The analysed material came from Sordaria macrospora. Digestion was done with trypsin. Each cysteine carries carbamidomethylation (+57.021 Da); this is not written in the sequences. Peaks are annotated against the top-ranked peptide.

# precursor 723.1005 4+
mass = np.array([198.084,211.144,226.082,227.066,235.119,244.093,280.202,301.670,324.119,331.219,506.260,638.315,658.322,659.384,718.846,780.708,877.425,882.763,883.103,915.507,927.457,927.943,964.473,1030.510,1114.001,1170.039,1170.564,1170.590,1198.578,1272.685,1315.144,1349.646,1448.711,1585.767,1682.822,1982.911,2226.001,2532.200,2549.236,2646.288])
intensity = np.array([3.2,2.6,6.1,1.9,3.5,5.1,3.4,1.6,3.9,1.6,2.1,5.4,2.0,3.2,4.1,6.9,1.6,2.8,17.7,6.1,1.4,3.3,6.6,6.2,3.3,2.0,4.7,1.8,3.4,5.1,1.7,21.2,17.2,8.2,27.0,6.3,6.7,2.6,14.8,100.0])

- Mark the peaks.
  m/z 2646.29: y24
m/z 1682.82: y15
m/z 1349.65: y12
m/z 1448.71: y13
m/z 2549.24: y23
m/z 1585.77: y14
m/z 2226.00: y20
m/z 1982.91: y18
m/z 1030.51: y9
m/z 915.51: y8
m/z 226.08: b2-H2O
m/z 244.09: b2
m/z 718.85: precursor-NH3^4
m/z 324.12: b3-NH3
m/z 235.12: int. PH
m/z 882.76: y24^3
m/z 211.14: int. PI
m/z 2532.20: y23-NH3
m/z 1170.04: y21^2
m/z 227.07: b2-NH3
m/z 1315.14: y24-NH3^2
m/z 331.22: y2
m/z 301.67: y5^2
m/z 927.46: y17^2

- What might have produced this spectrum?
  QDPPILNEEGNPHVFGDDIAEAAERR, probability 99%

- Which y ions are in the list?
  y2, y5, y8, y9, y12, y13, y14, y15, y17, y18, y20, y21, y23 and y24.

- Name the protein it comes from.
  asparagine--tRNA ligase (SMACR_02218, A0A8S8ZUV0), residues 433 to 458.